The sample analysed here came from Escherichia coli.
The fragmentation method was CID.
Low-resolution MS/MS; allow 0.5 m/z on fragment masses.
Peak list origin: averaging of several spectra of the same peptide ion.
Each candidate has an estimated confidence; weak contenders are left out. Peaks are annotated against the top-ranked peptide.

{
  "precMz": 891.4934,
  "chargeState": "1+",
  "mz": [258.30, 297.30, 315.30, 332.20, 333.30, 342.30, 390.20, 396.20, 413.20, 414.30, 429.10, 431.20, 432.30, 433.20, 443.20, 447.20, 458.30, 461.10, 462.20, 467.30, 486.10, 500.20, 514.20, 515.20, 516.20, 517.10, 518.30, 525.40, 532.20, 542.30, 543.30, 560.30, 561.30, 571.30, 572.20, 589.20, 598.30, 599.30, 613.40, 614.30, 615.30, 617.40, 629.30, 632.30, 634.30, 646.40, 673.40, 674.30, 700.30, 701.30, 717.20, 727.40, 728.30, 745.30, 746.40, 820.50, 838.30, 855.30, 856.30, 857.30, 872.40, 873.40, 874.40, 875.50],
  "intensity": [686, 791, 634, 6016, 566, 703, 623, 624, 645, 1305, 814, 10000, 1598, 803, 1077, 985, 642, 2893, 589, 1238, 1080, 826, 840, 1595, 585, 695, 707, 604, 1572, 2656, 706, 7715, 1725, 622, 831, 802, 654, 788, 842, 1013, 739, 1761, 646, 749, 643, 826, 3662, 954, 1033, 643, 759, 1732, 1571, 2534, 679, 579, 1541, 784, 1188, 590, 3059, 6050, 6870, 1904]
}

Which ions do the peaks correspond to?
y4 431.20, y5 or b5 560.30, precursor-H2O 873.40, y3 or b3 332.20, y6 673.40, b5-H2O or y5-H2O 542.30, b7 745.30, b6 617.40, b7-H2O 727.40, y4 13C 432.30, b4-H2O 443.20, y6 13C 674.30, b6-H2O 599.30, b7 13C 746.40, y7 820.50

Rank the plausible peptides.
AFIEVGQK
Estimated probability: 99%

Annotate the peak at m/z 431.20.
For m/z 431.20, the assignment is y4: the last 4 residues (VGQK), charge 1+.